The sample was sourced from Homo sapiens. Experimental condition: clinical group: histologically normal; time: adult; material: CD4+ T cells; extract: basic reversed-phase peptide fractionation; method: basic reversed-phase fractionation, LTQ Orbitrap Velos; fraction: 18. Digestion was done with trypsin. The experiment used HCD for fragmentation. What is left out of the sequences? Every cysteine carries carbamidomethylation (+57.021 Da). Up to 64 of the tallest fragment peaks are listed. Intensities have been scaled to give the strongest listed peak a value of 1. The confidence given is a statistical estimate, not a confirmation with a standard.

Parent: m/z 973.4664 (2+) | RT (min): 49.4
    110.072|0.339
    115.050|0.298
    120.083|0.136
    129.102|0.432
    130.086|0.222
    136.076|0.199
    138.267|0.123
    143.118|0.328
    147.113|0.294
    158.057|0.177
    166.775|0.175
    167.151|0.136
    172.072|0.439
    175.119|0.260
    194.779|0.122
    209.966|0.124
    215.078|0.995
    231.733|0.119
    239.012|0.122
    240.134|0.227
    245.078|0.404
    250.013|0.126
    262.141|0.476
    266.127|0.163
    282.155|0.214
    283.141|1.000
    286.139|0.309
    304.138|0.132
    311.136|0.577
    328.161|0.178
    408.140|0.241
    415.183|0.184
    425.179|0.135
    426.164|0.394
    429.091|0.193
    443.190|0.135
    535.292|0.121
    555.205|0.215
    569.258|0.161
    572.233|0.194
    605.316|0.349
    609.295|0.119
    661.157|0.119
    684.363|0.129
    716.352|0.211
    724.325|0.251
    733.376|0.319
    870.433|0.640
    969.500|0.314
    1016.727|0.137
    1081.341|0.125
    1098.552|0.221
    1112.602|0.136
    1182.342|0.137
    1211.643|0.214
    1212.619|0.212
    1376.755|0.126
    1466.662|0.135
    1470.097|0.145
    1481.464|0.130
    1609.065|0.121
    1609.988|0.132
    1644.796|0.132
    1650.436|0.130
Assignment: [+43.0058]-NGLDEYLEVHQTELDK
Estimated confidence: 99%
Calculated monoisotopic mass: 1944.9065 Da | Share of listed intensity explained: 54% | Bond coverage: 12 of 15 | From protein: Rho family-interacting cell polarization regulator 2 (RIPOR2, Q9Y4F9) | Position in protein: 83-98 | Order not fixed by the main ion series: Y6-L7, T12-L14
Peak labels:
    110.072|0.339 imm H
    115.050|0.298 none
    120.083|0.136 none
    129.102|0.432 y1-H2O
    130.086|0.222 y1-NH3
    136.076|0.199 imm Y
    138.267|0.123 none
    143.118|0.328 none
    147.113|0.294 y1
    158.057|0.177 b1
    166.775|0.175 none
    167.151|0.136 none
    172.072|0.439 none
    175.119|0.260 none
    194.779|0.122 none
    209.966|0.124 none
    215.078|0.995 b2
    231.733|0.119 none
    239.012|0.122 none
    240.134|0.227 none
    245.078|0.404 internal DE
    250.013|0.126 none
    262.141|0.476 y2
    266.127|0.163 internal HQ
    282.155|0.214 none
    283.141|1.000 none
    286.139|0.309 internal GLD
    304.138|0.132 none
    311.136|0.577 b3-NH3
    328.161|0.178 b3
    408.140|0.241 internal DEY
    415.183|0.184 internal GLDE
    425.179|0.135 b4-H2O
    426.164|0.394 b4-NH3
    429.091|0.193 none
    443.190|0.135 b4
    535.292|0.121 none
    555.205|0.215 b5-NH3
    569.258|0.161 none
    572.233|0.194 b5
    605.316|0.349 y5
    609.295|0.119 none
    661.157|0.119 none
    684.363|0.129 none
    716.352|0.211 y6-NH3
    724.325|0.251 none
    733.376|0.319 y6
    870.433|0.640 y7
    969.500|0.314 y8
    1016.727|0.137 none
    1081.341|0.125 none
    1098.552|0.221 y9
    1112.602|0.136 none
    1182.342|0.137 none
    1211.643|0.214 none
    1212.619|0.212 none
    1376.755|0.126 none
    1466.662|0.135 none
    1470.097|0.145 none
    1481.464|0.130 none
    1609.065|0.121 none
    1609.988|0.132 none
    1644.796|0.132 none
    1650.436|0.130 none